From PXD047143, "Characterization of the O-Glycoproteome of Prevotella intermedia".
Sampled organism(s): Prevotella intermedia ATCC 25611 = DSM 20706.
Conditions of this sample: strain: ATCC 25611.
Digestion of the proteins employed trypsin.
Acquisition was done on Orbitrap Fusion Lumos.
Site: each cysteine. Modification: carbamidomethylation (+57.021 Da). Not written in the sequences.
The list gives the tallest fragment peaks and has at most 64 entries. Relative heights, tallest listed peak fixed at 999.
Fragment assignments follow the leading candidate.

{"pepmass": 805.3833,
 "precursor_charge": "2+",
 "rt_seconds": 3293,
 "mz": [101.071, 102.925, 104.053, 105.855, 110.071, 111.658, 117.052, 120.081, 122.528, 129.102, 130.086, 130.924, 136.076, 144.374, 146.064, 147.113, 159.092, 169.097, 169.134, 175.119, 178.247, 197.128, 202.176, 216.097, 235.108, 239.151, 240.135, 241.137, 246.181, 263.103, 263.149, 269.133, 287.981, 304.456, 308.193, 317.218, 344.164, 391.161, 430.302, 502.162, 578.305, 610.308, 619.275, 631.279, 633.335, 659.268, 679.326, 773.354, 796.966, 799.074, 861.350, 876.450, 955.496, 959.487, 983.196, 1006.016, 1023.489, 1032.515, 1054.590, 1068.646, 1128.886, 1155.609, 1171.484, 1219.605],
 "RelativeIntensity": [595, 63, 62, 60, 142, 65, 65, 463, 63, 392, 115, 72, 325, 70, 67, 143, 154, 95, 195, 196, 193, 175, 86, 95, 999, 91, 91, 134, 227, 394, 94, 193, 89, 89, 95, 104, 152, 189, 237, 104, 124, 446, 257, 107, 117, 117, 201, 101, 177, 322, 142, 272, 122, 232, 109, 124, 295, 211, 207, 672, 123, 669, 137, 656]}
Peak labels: 147.113 -> y1, 246.181 -> y2, 430.302 -> y4, 876.450 -> y8, 1023.489 -> y9, 1219.605 -> y11, 610.308 -> y11(2+), 263.103 -> b2, 391.161 -> b3, 129.102 -> y1-H2O, 130.086 -> y1-NH3, 959.487 -> y9-CH4SO, 1155.609 -> y11-CH4SO, 578.305 -> y11-CH4SO(2+), 235.108 -> a2, 344.164 -> int(PVM(+15.99)), 659.268 -> int(PVM(+15.99)DEA), 101.071 -> imm. Q, 104.053 -> imm. M, 120.081 -> imm. F
Best candidate: DFQPVM(+15.99)DEAMALVK (confidence 0.98)
Mods: oxidation on M6
Molecular formula: C70H112N16O23S2
Calculated monoisotopic mass: 1608.7528 Da
Precursor error: -0.4 ppm
Intensity explained: 51%
Cleavages seen: 7 of 13
Protein match: Phosphoserine aminotransferase (serC, A0A2D3L5L3)
Residues: 44-57